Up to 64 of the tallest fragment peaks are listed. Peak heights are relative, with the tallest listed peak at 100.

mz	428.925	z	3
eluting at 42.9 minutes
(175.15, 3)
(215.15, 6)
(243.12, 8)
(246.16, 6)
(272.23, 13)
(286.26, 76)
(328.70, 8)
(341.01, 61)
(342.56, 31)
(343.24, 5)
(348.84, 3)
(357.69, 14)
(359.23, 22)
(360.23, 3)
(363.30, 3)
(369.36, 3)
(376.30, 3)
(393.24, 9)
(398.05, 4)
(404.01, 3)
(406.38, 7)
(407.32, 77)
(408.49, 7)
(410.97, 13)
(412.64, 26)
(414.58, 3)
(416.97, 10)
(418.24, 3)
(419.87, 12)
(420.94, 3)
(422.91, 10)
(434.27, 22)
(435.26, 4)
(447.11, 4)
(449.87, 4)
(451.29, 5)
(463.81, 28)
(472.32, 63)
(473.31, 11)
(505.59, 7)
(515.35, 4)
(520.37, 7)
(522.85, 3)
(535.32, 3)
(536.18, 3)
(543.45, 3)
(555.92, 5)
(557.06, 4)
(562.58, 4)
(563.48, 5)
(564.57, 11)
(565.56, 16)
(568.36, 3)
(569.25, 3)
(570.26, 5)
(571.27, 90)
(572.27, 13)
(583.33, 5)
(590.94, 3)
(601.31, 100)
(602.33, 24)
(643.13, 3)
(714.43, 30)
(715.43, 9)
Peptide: [+304.2071]-EHLELLAR
Conf.: confident, 99%
Elemental formula: C51[13C]7H98N14[15N]2O16 | Calculated monoisotopic mass: 1283.7522 Da | Share of listed intensity explained: 67% | Backbone bonds with an ion: 7 of 7 | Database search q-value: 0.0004 | From protein: Phospholipid-transporting ATPase ABCA7 (ABCA7, Q8IZY2) | Organism: Homo sapiens | Precursor neutral mass: 1283.753 Da | Stretches of unproven order: none
Assigned peaks:
* 601.31 = y5+
* 571.27 = b2+
* 407.32 = b4++
* 286.26 = b2++
* 472.32 = y4+
* 342.56 = b3++
* 714.43 = y6+
* 463.81 = b5++
* 602.33 = y5+ iso1
* 434.27 = b1+
* 359.23 = y3+
* 357.69 = y6++
* 572.27 = b2+ iso1
* 473.31 = y4+ iso1
* 422.91 = parent-H2O+++
* 715.43 = y6+ iso1
* 520.37 = b6++
* 246.16 = y2+
* 435.26 = b1+ iso1
* 360.23 = y3+ iso1
* 175.15 = y1+

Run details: Sample source (organism): Homo sapiens. Recorded for this sample: material: retina (macular punch inferior to fovea); mixed in multiplex: post-mortem interval 12 h and 18 h, 7 donors; fraction: high pH fraction 22% acetonitrile. The peptides result from digestion with trypsin. Which instrument and fragmentation? Orbitrap Eclipse and CID. MS2 resolution: low (0.5 m/z tolerance).